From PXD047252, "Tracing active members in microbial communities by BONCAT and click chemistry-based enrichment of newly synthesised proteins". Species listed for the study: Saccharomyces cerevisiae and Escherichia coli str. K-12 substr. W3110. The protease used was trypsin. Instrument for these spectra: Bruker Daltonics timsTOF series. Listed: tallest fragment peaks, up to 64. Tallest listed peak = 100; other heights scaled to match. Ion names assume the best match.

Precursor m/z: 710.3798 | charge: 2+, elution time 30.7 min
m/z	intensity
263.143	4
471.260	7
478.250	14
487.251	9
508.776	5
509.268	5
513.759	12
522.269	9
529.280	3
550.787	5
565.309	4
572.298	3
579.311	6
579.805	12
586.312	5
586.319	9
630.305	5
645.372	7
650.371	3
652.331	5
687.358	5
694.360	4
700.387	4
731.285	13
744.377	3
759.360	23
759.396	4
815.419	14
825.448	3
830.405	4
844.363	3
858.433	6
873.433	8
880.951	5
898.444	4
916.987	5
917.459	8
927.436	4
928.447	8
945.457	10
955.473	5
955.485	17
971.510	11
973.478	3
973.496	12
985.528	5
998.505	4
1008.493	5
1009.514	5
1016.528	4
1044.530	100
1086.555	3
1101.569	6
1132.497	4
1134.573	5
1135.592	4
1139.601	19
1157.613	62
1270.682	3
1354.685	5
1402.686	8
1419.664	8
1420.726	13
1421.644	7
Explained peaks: {"y2": 263.143, "b10-18^2+": 478.250, "b10^2+": 487.251, "b11-18^2+": 513.759, "b12^2+": 579.311, "b6": 586.319, "y13-17^2+": 652.331, "b7": 687.358, "b8": 815.419, "b10-18": 955.485, "b10": 973.496, "b11": 1044.530, "y11": 1134.573, "b12-18": 1139.601, "b12": 1157.613, "b13": 1270.682}
Likeliest peptide: VSVGDKTQTGALIM
Confidence: 99%
Alternatives: n/a
Mods: none; Elemental formula: C60H106N16O21S; Theoretical neutral mass: 1418.7439 Da; Intensity explained: 50%; Cleavages seen: 8 of 13; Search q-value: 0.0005; Precursor neutral mass: 1418.745 Da; Specificity: one end was not made by the enzyme